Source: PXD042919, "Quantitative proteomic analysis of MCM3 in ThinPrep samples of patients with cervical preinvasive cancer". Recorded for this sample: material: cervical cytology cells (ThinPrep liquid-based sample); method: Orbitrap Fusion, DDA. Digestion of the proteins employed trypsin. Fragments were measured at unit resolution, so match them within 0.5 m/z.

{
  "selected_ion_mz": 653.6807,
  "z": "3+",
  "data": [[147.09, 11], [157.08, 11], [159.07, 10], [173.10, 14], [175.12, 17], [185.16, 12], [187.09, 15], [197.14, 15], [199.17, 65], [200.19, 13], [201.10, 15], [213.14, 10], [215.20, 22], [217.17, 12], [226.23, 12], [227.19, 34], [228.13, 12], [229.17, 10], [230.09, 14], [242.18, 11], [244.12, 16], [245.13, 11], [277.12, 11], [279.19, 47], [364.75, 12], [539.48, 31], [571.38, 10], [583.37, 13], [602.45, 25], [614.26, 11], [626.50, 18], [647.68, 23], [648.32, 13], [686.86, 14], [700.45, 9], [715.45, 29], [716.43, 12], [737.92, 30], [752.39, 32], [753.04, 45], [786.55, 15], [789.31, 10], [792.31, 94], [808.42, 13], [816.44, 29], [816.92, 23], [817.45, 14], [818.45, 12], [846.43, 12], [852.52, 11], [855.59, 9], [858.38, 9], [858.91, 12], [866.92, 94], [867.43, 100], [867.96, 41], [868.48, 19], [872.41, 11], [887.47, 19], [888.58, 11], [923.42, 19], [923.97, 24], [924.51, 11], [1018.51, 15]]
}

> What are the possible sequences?
LLTQMTRLDGDLGQIER
Confidence in the match: confident, 99%
Not ruled out: none found

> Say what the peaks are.
| m/z | ion |
|---|---|
| 175.12 | y1 |
| 602.45 | y5 |
| 715.45 | y6 |
| 887.47 | y8 |
| 686.86 | y12^2 |
| 752.39 | y13^2 |
| 816.44 | y14^2 |
| 867.43 | y15^2 |
| 923.97 | y16^2 |
| 227.19 | b2 |
| 157.08 | y1-H2O |
| 199.17 | a2 |
| 716.43 | y6+i |
| 888.58 | y8+i |

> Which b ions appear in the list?
b2.

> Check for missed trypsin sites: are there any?
1 left uncut: after R7.

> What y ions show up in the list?
y1, y5, y6, y8, y12, y13, y14, y15 and y16.

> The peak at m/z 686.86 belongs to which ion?
The peak at m/z 686.86 belongs to y12^2, i.e. the last 12 residues (TRLDGDLGQIER), charge 2+.